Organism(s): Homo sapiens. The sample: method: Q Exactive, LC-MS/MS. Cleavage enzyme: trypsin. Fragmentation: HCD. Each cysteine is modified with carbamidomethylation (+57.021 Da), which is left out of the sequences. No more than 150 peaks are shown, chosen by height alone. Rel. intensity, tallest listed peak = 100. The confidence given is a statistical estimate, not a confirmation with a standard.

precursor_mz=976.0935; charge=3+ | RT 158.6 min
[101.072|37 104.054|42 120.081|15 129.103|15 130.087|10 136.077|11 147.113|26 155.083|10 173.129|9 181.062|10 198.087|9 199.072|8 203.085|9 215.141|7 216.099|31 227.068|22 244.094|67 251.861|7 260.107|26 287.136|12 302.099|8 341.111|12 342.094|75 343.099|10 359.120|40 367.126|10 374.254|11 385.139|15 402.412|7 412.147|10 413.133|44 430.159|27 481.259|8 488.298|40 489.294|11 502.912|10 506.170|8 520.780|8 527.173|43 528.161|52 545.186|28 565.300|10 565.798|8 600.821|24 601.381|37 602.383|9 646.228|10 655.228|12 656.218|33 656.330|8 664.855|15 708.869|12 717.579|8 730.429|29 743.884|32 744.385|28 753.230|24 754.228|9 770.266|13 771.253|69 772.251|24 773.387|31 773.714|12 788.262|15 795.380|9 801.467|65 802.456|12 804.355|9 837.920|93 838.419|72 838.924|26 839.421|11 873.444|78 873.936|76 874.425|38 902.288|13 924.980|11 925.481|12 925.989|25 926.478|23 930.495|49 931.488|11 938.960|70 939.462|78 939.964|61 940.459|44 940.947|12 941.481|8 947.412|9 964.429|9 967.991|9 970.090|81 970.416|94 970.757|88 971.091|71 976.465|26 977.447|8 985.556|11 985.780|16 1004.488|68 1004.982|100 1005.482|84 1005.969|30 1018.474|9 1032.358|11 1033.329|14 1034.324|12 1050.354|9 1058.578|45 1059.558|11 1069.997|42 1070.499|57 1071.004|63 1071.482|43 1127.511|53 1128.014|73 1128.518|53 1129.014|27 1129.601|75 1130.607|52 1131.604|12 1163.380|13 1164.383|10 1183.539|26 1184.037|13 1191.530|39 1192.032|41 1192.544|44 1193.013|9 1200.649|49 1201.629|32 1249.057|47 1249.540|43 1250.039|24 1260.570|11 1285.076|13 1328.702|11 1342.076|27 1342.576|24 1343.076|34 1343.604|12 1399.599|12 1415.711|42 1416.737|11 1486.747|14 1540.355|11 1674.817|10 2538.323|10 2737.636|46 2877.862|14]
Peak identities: {"101.072": "a1", "104.054": "imm M", "129.103": "y1-H2O", "130.087": "y1-NH3", "147.113": "y1", "203.085": "MA internal", "216.099": "a2", "227.068": "b2-NH3", "244.094": "b2", "260.107": "MAG internal", "287.136": "ASQ internal", "302.099": "DDA internal", "341.111": "b3-H2O", "342.094": "b3-NH3", "343.099": "b3-NH3 M+1", "359.120": "b3", "374.254": "y3", "412.147": "b4-H2O", "413.133": "b4-NH3", "430.159": "b4", "488.298": "y4", "520.780": "y9-H2O²⁺", "527.173": "b5-H2O", "528.161": "b5-NH3", "545.186": "b5", "565.300": "y10²⁺", "565.798": "y10²⁺ M+1", "600.821": "y11²⁺", "601.381": "y5", "602.383": "y5 M+1", "655.228": "b6-H2O", "656.218": "b6-NH3", "656.330": "y12-NH3²⁺", "664.855": "y12²⁺", "730.429": "y6", "743.884": "y14²⁺", "744.385": "y14²⁺ M+1", "770.266": "b7-H2O", "771.253": "b7-NH3", "772.251": "b7-NH3 M+1", "788.262": "b7", "801.467": "y7", "837.920": "y16²⁺", "838.419": "y16²⁺ M+1", "838.924": "y16²⁺ M+2", "839.421": "y16²⁺ M+3", "873.444": "y17²⁺", "902.288": "b8-NH3", "930.495": "y8", "938.960": "y18²⁺", "939.462": "y18²⁺ M+1", "939.964": "y18²⁺ M+2", "940.459": "y18²⁺ M+3", "970.090": "parent-H2O³⁺", "970.416": "parent-H2O³⁺ M+1", "970.757": "parent-H2O³⁺ M+2", "971.091": "parent-H2O³⁺ M+3", "1004.488": "y19²⁺", "1004.982": "y19²⁺ M+1", "1005.482": "y19²⁺ M+2", "1032.358": "b9-H2O", "1033.329": "b9-NH3", "1034.324": "b9-NH3 M+1", "1050.354": "b9", "1058.578": "y9", "1069.997": "y20²⁺", "1070.499": "y20²⁺ M+1", "1071.004": "y20²⁺ M+2", "1127.511": "y21²⁺", "1128.014": "y21²⁺ M+1", "1128.518": "y21²⁺ M+2", "1129.014": "y21²⁺ M+3", "1129.601": "y10", "1130.607": "y10 M+1", "1131.604": "y10 M+2", "1163.380": "b10-H2O", "1164.383": "b10-H2O M+1", "1191.530": "y22²⁺", "1192.032": "y22²⁺ M+1", "1192.544": "y22²⁺ M+2", "1200.649": "y11", "1249.057": "y23²⁺", "1328.702": "y12", "1342.076": "y25²⁺", "1342.576": "y25²⁺ M+1", "1343.076": "y25²⁺ M+2", "1399.599": "y26²⁺", "1415.711": "y13", "1486.747": "y14", "1674.817": "y16"}
Best match: QDDADQDMMMAGMASQAAQEAEINARK, probability 99%
Elemental formula: C114H188N36O46S4; Cleavages seen: 24 of 26; Source protein: Laminin subunit gamma-1 (LAMC1, P11047); Organism: Homo sapiens; Neutral mass: 2925.259 Da; Order taken from the database: G12-M13, A25-R26